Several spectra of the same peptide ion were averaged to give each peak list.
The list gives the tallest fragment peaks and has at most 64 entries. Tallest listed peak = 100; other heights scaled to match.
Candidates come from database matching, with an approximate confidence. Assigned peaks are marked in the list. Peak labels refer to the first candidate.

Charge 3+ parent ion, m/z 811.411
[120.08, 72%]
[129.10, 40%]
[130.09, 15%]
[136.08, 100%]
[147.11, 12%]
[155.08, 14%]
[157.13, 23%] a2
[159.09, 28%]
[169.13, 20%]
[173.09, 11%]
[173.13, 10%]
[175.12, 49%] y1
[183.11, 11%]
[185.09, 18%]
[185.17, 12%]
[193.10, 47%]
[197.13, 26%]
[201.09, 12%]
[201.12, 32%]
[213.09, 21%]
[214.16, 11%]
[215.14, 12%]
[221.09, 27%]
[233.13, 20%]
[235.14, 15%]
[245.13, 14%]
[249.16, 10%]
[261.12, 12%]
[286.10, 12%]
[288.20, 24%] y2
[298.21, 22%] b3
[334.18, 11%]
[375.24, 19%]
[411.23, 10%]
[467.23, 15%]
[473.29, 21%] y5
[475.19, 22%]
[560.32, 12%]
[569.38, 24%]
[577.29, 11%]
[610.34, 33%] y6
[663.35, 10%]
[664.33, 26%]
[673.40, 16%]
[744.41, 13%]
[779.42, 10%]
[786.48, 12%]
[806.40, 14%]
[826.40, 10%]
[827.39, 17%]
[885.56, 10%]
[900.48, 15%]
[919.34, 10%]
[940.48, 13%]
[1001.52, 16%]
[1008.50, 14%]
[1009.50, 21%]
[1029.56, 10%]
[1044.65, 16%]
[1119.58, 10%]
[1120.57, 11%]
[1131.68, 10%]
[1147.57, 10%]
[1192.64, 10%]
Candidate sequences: {"LALMNC[Carbamidomethyl]LLHDIEGNLDHGGAIR": "fairly confident"}
Chemical formula: C103H170N32O32S2; Explained intensity: 14%; Backbone bonds with an ion: 5 of 21; Protein match: Type I restriction enzyme EcoKI methylase subunit (hsdM, P08957); Residues the ladder does not order: L1-L3, M4-D16, G18-A20

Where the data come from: The sample derives from Escherichia coli. Spectra were acquired by HCD fragmentation.